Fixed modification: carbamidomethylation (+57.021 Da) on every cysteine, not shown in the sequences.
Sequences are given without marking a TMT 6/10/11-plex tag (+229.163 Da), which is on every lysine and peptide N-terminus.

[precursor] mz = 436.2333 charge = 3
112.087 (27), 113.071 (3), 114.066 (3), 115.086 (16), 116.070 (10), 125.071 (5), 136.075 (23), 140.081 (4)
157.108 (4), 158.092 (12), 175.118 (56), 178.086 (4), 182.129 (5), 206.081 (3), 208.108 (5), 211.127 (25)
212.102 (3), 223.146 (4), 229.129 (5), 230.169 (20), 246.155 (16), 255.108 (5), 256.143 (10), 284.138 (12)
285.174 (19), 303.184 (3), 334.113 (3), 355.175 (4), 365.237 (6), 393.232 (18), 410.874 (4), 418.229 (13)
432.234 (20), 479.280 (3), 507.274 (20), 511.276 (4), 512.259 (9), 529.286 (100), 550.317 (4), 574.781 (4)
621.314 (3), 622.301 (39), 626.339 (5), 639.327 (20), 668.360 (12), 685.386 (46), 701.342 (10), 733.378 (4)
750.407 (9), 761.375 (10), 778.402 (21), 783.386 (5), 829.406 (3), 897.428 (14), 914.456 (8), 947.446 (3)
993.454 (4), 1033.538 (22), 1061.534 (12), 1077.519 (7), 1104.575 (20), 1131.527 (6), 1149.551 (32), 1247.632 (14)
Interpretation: YNDRPWAR
Probability correct: 99%
Other candidates: nothing close
Modified residues: only the fixed ones | Molecular formula: C56[13C]4H88N17[15N]O15 | Intensity explained: 68% | Bonds covered: 7 of 7 | Protein's organism: Nematostella vectensis | Neutral mass: 1305.678 Da | Order taken from the database: none
Annotated peaks: 112.09 [R-NH3 immonium] | 136.08 [Y immonium] | 157.11 [y1-H2O] | 158.09 [y1-NH3] | 175.12 [y1] | 208.11 [y3-NH3++] | 229.13 [y2-NH3] | 230.17 [tag ion] | 246.16 [y2] | 256.14 [int PW-CO] | 284.14 [int PW] | 355.18 [int PWA] | 365.24 [a1] | 393.23 [b1] | 432.23 [y3] | 479.28 [a2] | 507.27 [b2] | 511.28 [y4-H2O] | 512.26 [y4-NH3] | 529.29 [y4] | 622.30 [b3] | 668.36 [y5-NH3] | 685.39 [y5] | 750.41 [a4] | 761.38 [b4-NH3] | 778.40 [b4] | 783.39 [y6-NH3] | 897.43 [y7-NH3] | 914.46 [y7] | 1033.54 [a6] | 1061.53 [b6]

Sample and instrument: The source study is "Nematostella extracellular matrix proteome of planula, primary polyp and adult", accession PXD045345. Derived from Nematostella vectensis. Recorded for this sample: material: decellularized mesoglea (extracellular matrix). The proteins were cleaved with trypsin. Source instrument: Q Exactive.